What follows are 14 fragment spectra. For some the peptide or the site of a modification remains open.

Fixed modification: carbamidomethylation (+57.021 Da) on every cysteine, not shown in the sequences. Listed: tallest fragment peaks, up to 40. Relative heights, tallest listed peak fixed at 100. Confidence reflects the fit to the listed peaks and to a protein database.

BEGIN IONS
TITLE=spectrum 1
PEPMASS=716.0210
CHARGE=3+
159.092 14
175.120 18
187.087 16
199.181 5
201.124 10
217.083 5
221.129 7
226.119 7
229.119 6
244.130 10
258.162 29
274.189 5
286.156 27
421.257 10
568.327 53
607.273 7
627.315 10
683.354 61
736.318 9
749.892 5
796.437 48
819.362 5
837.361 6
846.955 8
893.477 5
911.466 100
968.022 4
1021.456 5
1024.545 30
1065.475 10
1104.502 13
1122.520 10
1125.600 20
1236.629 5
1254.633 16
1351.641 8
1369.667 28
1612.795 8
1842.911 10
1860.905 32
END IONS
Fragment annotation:
y(7)	911.466
y(5)	683.354
y(4)	568.327
y(6)	796.437
y(15)	1860.905
y(8)	1024.545
a(2)	258.162
y(11)	1369.667
b(2)	286.156
y(9)	1125.600
y(1)	175.120
y(10)	1254.633
imm W	159.092
b(9)-H2O	1104.502
b(9)	1122.520
ID-CO internal	201.124
DK internal	244.130
y(3)	421.257
y(15)-H2O	1842.911
y(13)	1612.795
ID internal	229.119
y(10)-H2O	1236.629
y(2)	274.189
Leading candidate: VWTFDKDETIDIDFFVR (99%)
PTMs: none
Cleavages seen: 13 of 16

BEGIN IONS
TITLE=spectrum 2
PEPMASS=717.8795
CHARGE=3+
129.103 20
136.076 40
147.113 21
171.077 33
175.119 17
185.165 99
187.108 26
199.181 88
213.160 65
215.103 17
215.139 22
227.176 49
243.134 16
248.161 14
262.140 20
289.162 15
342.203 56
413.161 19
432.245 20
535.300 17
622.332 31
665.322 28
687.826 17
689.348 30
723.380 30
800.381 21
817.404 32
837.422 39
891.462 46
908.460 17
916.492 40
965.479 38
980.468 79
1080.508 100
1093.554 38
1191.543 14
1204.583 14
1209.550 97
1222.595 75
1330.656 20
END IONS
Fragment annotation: none
Leading candidate: not identified

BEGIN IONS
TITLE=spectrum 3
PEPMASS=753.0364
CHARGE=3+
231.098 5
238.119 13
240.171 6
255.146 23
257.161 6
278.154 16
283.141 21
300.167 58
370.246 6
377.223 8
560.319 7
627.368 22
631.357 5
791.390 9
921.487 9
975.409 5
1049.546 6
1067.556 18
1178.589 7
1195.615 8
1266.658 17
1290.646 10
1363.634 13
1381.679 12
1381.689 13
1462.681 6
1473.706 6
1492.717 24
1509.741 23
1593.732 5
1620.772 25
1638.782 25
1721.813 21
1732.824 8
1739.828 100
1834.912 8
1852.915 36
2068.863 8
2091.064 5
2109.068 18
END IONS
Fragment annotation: none
Leading candidate: no confident match

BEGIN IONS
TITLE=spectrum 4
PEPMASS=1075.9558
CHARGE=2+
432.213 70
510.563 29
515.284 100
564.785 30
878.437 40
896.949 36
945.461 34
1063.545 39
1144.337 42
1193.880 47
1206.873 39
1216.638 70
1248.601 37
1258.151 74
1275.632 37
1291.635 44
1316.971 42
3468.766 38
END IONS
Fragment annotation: none
Leading candidate: unassigned

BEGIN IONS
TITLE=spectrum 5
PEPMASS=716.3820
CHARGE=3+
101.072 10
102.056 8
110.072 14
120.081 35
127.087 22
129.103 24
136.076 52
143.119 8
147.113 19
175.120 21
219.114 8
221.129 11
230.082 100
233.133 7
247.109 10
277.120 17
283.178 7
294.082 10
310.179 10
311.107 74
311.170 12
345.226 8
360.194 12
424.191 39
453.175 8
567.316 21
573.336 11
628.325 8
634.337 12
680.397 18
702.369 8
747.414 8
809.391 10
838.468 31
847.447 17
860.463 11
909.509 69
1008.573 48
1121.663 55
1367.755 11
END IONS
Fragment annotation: none
Leading candidate: none found

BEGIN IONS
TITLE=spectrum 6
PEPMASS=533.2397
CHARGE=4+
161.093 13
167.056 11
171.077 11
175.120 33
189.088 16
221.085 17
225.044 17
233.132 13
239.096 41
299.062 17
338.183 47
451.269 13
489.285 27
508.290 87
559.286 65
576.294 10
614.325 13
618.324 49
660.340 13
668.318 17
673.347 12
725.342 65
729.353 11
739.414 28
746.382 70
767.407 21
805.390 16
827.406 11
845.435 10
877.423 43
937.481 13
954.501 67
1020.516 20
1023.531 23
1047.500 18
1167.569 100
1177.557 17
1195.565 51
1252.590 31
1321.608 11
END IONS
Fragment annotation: none
Leading candidate: no confident match

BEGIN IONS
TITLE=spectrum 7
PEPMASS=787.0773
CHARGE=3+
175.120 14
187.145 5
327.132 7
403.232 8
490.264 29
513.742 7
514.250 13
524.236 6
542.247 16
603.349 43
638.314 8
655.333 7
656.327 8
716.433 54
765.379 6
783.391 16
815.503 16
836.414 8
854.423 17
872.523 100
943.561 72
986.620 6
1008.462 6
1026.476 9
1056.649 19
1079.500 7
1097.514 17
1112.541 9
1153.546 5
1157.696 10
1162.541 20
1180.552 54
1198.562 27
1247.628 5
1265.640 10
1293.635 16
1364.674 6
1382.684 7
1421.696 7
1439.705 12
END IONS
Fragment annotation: none
Leading candidate: unassigned

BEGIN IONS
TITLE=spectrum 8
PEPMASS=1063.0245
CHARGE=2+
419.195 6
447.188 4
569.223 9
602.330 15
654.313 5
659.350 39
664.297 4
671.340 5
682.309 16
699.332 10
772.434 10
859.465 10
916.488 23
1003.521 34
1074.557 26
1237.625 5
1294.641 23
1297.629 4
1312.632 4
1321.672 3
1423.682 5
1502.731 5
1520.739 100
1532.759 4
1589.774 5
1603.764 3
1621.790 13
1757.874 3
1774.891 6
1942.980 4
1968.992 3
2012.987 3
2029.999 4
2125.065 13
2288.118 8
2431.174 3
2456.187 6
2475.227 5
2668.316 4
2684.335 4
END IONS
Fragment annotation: none
Leading candidate: no reliable match

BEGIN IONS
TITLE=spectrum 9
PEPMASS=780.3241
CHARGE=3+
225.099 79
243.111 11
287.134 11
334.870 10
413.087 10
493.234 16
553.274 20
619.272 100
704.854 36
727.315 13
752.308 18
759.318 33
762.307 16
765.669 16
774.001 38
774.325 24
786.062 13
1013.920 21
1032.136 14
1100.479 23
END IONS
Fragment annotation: none
Leading candidate: no reliable match

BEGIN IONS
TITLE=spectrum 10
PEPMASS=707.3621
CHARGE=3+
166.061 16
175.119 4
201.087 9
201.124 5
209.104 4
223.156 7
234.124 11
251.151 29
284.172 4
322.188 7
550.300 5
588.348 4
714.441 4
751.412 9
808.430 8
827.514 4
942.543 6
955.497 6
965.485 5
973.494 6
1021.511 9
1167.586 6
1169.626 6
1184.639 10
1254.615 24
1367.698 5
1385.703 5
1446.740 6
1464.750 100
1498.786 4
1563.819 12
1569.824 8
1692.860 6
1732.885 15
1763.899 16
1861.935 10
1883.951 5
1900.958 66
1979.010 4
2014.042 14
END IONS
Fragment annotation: none
Leading candidate: none found

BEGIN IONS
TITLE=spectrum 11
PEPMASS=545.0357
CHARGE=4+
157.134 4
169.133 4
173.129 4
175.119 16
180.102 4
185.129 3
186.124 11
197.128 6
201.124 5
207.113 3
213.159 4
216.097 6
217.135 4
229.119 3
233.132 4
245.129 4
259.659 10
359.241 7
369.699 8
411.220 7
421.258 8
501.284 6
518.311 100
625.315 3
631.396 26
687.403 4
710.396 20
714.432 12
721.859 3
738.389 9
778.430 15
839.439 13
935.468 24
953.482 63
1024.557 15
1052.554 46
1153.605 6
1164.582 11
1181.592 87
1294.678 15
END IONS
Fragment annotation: none
Leading candidate: no reliable match

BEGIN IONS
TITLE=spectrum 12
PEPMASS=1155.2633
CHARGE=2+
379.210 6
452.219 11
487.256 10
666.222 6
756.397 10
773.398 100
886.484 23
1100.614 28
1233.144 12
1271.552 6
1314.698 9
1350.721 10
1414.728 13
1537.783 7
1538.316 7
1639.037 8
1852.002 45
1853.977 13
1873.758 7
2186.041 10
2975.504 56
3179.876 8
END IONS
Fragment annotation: none
Leading candidate: unassigned

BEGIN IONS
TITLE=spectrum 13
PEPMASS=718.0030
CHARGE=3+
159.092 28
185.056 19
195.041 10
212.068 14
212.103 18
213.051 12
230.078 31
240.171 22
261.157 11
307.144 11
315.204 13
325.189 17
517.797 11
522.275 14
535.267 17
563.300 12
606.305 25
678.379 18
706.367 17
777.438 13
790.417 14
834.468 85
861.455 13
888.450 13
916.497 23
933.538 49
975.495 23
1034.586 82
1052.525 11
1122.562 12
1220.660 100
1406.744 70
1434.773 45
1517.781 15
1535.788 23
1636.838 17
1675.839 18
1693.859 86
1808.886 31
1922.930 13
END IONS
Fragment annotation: none
Leading candidate: unidentified

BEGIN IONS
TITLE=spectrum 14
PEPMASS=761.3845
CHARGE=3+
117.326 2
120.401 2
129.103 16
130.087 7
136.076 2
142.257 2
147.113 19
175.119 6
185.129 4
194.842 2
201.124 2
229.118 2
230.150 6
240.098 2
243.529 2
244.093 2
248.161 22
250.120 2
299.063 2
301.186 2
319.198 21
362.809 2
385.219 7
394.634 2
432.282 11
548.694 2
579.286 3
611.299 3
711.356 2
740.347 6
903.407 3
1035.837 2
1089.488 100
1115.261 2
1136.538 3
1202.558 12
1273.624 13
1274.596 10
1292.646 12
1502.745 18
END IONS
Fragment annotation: none
Leading candidate: no confident match

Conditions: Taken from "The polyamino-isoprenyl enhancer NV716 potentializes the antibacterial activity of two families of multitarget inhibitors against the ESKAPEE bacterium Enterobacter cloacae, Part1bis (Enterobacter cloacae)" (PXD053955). The sample material stems from Enterobacter cloacae. Proteins were cut into peptides with trypsin. Note that the instrument was Q Exactive Plus. The peak lists were processed by MaxQuant, which moves fragments of known charge to their 1+ m/z.